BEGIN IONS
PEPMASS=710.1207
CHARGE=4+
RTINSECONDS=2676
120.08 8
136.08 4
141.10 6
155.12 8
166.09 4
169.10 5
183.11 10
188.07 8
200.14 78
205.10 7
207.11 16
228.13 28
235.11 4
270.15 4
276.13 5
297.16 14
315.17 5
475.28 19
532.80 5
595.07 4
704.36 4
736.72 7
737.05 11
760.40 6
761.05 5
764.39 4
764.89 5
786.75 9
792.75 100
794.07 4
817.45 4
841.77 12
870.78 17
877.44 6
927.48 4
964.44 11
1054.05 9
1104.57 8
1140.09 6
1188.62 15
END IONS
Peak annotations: 166.09 [y1], 475.28 [y7(2+)], 532.80 [y8(2+)], 704.36 [y11(2+)], 817.45 [y13(2+)], 1054.05 [y17(2+)], 1104.57 [y18(2+)], 736.72 [y18(3+)], 1140.09 [y19(2+)], 760.40 [y19(3+)], 1188.62 [y20(2+)], 792.75 [y20(3+)], 841.77 [y21(3+)], 870.78 [y22(3+)], 228.13 [b2], 315.17 [b3], 297.16 [b3-H2O], 200.14 [a2], 141.10 [int. PA-CO], 169.10 [int. PA], 207.11 [int. SF-CO], 235.11 [int. SF], 270.15 [int. PAT], 120.08 [immonium F], 737.05 [y18(3+)+i]
Peptide: NISFPATGC[Carbamidomethyl]QKLIEVDDERKLRTF
Match confidence: 0.90
Modifications: carbamidomethylation on C9
Molecular formula: C124H201N35O39S
Calculated mass: 2836.4542 Da
Error: -0.2 ppm
Intensity explained: 81%
Source protein: Small ribosomal subunit protein eS6 (RPS6, P62753)
Location: 4-27
Species: Homo sapiens
Precursor neutral mass: 2836.454 Da
Residues whose order the peaks leave open: N1-I2, G8-K11, E14-D16, E18-T23

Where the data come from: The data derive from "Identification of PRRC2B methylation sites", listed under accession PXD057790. Species of origin: Homo sapiens. Experimental condition: strain: HEK 293T; extract: chymotrypsin digest. The enzyme used for digestion was chymotrypsin. Measured on Q Exactive (HCD).